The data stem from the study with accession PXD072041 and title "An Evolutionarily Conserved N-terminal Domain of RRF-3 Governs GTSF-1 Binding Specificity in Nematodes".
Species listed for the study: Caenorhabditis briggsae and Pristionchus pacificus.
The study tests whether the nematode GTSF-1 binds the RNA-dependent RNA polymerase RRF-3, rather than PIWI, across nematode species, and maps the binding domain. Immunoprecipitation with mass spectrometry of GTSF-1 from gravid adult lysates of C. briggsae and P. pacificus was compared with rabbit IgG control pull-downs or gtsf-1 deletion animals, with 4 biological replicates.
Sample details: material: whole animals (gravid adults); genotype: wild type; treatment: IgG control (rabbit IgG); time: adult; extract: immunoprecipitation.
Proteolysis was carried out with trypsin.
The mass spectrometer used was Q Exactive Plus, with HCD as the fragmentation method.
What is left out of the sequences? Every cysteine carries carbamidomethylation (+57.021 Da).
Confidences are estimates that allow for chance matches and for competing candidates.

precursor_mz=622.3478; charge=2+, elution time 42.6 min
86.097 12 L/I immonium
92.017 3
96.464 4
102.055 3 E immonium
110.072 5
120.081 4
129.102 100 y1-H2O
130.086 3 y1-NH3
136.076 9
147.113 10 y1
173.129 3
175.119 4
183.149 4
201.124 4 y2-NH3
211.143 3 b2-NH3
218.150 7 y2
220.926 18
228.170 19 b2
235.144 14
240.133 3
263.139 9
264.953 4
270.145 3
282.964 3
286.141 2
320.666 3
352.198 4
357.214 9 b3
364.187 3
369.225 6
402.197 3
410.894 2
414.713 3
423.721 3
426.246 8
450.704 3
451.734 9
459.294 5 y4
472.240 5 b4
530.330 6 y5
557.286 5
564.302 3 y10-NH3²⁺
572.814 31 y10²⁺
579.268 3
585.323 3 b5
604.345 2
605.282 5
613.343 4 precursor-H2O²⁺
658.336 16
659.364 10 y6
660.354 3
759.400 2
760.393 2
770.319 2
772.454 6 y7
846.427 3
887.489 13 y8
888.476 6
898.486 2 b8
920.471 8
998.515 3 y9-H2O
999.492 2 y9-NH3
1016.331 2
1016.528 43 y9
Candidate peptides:
- VKEDIEALQAK | 99%
Formula: C54H94N14O19
Theoretical neutral mass: 1242.6820 Da
Mass error: -0.7 ppm
Explained intensity: 60%
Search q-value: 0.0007
Taxon: Pristionchus pacificus
Order not shown by the fragments: none